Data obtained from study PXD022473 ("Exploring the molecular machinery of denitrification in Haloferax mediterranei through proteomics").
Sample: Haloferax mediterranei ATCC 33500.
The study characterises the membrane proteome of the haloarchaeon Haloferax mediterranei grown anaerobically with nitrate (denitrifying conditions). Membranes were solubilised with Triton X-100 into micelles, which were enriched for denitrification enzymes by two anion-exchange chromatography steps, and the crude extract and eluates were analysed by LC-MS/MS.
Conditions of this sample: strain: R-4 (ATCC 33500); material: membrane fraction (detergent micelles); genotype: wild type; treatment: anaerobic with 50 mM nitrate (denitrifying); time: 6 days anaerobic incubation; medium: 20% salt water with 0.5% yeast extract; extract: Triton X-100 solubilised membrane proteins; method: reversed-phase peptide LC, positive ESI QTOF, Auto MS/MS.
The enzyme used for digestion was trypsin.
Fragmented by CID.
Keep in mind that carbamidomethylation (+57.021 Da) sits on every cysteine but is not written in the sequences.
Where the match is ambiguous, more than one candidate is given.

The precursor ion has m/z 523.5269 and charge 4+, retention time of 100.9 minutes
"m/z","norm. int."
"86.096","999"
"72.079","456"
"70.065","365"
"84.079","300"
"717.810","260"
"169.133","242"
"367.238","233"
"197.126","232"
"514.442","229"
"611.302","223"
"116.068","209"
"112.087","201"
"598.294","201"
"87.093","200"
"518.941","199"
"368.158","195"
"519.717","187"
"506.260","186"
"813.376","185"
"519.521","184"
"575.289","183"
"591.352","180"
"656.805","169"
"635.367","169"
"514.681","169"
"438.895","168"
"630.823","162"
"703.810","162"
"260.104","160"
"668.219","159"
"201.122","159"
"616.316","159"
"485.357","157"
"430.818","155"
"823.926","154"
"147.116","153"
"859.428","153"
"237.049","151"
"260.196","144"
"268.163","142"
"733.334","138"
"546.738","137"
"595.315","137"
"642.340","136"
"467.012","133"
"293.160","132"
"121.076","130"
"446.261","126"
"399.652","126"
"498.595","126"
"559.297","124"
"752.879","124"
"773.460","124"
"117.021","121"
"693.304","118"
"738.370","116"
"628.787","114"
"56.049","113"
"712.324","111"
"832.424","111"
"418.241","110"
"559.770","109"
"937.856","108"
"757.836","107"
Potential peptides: no peptide assigned